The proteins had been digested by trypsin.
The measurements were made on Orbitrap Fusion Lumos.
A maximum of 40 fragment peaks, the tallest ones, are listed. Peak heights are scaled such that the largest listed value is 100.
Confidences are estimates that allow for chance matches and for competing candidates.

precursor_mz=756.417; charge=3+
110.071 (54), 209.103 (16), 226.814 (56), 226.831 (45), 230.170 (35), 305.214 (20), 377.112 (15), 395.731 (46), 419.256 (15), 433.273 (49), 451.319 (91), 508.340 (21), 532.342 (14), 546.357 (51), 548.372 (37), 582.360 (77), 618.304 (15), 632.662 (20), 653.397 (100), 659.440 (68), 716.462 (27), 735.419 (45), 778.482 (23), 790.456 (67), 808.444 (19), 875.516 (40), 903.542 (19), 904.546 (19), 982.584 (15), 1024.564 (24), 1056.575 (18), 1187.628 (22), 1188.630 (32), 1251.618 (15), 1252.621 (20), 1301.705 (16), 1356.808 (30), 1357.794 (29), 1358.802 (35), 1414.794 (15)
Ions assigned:
y1 451.319
y2 582.360
y3 653.397
y4 790.456
y4^2 395.731
y5 903.542
b1 433.273
b2 546.357
b3 659.440
b5 875.516
b8 1251.618
b8-CH4SO 1187.628
int HA 209.103
int DNM(+15.99) 377.112
H immonium 110.071
tag ion 305.214
y5 isotope 904.546
b8-CH4SO isotope 1188.630
b8 isotope 1252.621
Sequence: (+304.21)-QLLTDNM(+15.99)DILHAMK(+304.21) (99%)
Explained intensity: 60% | Measured neutral mass: 2266.229 Da